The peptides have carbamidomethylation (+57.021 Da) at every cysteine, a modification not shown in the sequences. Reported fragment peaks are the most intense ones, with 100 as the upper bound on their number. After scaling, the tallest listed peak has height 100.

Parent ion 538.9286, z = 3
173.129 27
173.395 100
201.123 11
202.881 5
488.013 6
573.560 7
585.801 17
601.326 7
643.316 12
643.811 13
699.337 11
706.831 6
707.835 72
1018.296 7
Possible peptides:
#1 SLEDSRDIEIEH(ox)R | 0.35
#2 anything else | 0.65
Neutral mass: 1613.764 Da
Peak identities:
707.84	y11^2
173.13	a2
585.80	y9^2
643.32	y10^2
201.12	b2
699.34	y5

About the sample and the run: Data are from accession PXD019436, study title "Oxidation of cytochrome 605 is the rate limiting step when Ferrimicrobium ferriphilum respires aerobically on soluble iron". Taxonomy: Ferrimicrobium acidiphilum DSM 19497. Sample details: run type: fraction series; strain: DSM 19497; material: cells; fraction: basic reverse phase fraction 02. Proteins were subjected to digestion with trypsin. Spectra were recorded on Orbitrap Fusion using HCD fragmentation.